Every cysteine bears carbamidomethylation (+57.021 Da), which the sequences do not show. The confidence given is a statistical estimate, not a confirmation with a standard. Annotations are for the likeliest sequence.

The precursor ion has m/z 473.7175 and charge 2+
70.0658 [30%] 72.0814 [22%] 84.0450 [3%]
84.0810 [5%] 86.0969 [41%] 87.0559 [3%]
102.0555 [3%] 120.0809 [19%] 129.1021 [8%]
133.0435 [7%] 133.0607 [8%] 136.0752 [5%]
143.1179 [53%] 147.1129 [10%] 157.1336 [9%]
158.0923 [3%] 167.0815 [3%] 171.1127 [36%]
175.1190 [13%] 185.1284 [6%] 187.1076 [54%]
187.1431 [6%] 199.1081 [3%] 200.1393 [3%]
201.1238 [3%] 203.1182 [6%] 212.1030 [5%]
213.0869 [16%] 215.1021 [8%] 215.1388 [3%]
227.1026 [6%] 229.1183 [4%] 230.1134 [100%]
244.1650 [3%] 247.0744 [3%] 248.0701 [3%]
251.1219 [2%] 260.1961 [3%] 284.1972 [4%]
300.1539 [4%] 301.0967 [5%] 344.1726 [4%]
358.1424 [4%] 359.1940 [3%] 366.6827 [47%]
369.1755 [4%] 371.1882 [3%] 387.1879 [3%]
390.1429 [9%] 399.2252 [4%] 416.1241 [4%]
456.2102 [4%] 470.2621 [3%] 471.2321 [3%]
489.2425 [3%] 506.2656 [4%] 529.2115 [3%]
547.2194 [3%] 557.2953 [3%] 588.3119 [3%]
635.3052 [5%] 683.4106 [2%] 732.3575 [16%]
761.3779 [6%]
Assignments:
ion	m/z
imm(P)	70.0658
imm(V)	72.0814
imm(L/I)	86.0969
imm(N)	87.0559
imm(C(cam))	133.0435
y1	133.0607
a2	143.1179
b2	171.1127
internal LD-CO	201.1238
y2-H2O	212.1030
y2-NH3	213.0869
internal LD	229.1183
y2	230.1134
internal SC	248.0701
b3	284.1972
internal LDA	300.1539
internal LDAS	387.1879
y3	390.1429
b4	399.2252
b5	470.2621
b6	557.2953
Best hit: AVLDASCPN, 99%
Modified residues: only the fixed ones | Chemical formula: C38H63N11O15S | Calculated mass: 945.4226 Da | Bond coverage: 7 of 8 | Source protein: Uncharacterized protein (PSYICH_LOCUS2983, A0A9P0CMK9) | Location: 194-202 | Protein's organism: Psylliodes chrysocephalus | Order not shown by the fragments: A1-V2

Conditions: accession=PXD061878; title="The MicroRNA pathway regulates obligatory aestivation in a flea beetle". Origin (species): Psylliodes chrysocephalus. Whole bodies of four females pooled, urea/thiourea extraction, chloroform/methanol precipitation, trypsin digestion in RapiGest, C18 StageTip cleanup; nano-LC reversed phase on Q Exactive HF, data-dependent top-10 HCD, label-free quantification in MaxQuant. The enzyme used for digestion was trypsin. Note that fragmentation was by HCD.